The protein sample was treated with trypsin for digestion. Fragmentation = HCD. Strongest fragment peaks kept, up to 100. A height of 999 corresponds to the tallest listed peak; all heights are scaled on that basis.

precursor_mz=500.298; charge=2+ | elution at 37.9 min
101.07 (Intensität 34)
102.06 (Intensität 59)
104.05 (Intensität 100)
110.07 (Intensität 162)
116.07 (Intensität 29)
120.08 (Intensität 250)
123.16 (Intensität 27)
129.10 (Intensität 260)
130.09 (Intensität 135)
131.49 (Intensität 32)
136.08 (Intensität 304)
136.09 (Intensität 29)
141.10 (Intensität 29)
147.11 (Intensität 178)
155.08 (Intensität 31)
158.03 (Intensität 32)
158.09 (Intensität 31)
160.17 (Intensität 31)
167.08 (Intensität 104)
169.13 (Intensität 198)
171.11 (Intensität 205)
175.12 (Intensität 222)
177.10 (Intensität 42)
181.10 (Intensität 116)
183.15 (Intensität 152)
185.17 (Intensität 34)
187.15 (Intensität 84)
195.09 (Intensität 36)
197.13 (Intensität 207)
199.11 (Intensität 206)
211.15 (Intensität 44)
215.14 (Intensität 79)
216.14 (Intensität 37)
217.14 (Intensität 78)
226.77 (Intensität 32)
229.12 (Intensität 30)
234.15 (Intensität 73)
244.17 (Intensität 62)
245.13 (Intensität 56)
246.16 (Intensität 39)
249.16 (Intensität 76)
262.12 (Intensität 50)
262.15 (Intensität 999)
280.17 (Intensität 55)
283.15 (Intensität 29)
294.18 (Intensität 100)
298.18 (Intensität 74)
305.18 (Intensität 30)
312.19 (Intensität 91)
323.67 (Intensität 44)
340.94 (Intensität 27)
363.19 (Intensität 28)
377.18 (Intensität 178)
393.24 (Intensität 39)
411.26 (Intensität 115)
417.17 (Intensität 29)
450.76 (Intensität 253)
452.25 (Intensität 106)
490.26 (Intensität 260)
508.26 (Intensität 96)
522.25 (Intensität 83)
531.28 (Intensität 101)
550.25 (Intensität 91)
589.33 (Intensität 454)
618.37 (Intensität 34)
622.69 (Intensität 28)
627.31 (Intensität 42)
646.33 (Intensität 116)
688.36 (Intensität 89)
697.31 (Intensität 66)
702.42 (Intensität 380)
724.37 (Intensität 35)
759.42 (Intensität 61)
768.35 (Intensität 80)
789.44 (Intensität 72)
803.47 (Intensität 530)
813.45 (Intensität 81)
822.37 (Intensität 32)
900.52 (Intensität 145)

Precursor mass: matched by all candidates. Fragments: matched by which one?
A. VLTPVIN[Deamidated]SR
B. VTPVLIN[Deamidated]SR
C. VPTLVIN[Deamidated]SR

Selected: C, VPTLVIN[Deamidated]SR. Ion matches (b and y): 8 for A, 8 for B and 12 for C.

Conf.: 99%
Matched peaks: 262.15 is y2 | 803.47 is y7 | 589.33 is y5 | 702.42 is y6 | 490.26 is y4 | 450.76 is y8^2 | 175.12 is y1 | 197.13 is b2 | 199.11 is PT internal | 171.11 is PT-CO internal | 169.13 is a2 | 377.18 is y3 | 900.52 is y8 | 181.10 is PT-H2O internal | 411.26 is b4 | 294.18 is PTL-H2O internal | 312.19 is PTL internal | 187.15 is TL-CO internal | 215.14 is TL internal | 298.18 is b3 | 245.13 is y2-NH3 | 280.17 is b3-H2O | 158.09 is y1-NH3 | 229.12 is IN[Deamidated] internal